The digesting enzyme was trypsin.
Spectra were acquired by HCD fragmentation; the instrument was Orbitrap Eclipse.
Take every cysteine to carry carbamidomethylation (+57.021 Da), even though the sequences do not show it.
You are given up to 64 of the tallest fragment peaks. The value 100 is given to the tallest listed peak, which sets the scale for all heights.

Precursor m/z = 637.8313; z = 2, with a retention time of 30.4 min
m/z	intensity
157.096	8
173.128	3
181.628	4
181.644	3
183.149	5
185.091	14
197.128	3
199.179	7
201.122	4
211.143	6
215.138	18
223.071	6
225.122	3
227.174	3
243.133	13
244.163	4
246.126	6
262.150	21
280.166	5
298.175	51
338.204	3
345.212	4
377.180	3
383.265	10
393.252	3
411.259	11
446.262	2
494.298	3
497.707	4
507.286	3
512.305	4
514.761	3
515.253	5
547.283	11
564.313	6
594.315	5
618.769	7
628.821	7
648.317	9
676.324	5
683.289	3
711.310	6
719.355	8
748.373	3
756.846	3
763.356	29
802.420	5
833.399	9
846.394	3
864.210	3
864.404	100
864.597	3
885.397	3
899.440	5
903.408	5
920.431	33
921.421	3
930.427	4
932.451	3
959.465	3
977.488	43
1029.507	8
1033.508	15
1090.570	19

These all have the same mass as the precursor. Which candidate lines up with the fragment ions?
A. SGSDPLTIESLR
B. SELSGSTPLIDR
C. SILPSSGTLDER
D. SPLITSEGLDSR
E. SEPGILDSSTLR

It is D, SPLITSEGLDSR.

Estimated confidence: 99%
Assignments:
| m/z | ion |
|---|---|
| 157.096 | a2 |
| 183.149 | PL-CO internal |
| 185.091 | b2 |
| 197.128 | IT-H2O internal |
| 199.179 | LI-CO internal |
| 211.143 | PL internal |
| 215.138 | IT internal |
| 227.174 | LI internal |
| 262.150 | y2 |
| 280.166 | b3-H2O |
| 298.175 | b3 |
| 377.180 | y3 |
| 383.265 | a4 |
| 393.252 | b4-H2O |
| 411.259 | b4 |
| 494.298 | b5-H2O |
| 512.305 | b5 |
| 547.283 | y5 |
| 594.315 | y11++ |
| 628.821 | prec-H2O++ |
| 676.324 | y6 |
| 763.356 | y7 |
| 846.394 | y8-H2O |
| 864.404 | y8 |
| 977.488 | y9 |
| 1090.570 | y10 |